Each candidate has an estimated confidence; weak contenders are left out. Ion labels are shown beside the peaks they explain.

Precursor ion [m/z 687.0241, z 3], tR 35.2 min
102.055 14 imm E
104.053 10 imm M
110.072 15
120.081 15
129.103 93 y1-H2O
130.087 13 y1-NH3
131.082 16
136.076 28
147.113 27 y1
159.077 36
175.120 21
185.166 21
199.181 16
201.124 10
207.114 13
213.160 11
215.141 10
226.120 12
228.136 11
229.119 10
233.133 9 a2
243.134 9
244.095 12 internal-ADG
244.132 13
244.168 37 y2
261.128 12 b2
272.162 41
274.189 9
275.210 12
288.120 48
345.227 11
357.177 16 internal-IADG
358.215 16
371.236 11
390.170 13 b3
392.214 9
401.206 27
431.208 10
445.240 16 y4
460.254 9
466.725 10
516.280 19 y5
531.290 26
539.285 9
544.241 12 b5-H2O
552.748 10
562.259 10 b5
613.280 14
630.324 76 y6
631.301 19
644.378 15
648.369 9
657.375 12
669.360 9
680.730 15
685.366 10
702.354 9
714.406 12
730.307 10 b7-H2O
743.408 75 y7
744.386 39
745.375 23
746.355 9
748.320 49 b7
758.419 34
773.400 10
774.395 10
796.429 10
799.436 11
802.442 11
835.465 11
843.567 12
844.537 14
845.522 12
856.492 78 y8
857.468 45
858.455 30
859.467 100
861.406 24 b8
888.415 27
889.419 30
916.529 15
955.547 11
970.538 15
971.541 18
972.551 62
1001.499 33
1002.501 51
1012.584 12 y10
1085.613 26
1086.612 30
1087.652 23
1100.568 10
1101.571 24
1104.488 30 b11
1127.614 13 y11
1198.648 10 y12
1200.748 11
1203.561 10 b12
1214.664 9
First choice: M[+15.9949]LETAGEIADGVLINASNPK - 99%
PTMs: oxidation on M1
Calculated mass: 2058.0303 Da
Mass error: +9.8 ppm
Explained intensity: 33%
Source protein: 5,10-methylenetetrahydromethanopterin reductase (mer, Q6M159)
Residues: 155-174
Precursor neutral mass: 2058.050 Da
Residues the ladder does not order: M1-L2, T4-A5, G6-E7, S17-N18
Apparently also in the isolation window: TGLVLDAYFSGTK/2 at m/z 686.37, with b2 159.077, b3 272.162, y4 392.214, y5 539.285, y6 702.354, y8 888.415, y9 1001.499, y10 1100.568

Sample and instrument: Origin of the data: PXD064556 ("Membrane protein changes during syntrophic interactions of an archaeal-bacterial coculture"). The study covers Nitratidesulfovibrio vulgaris str. Hildenborough and Methanococcus maripaludis S2. The sample: material: whole cells; medium: CCMA medium, anaerobic, 37 °C; time: stationary phase. Protease used: trypsin. Precursors were fragmented using HCD; instrument: Orbitrap Exploris 480.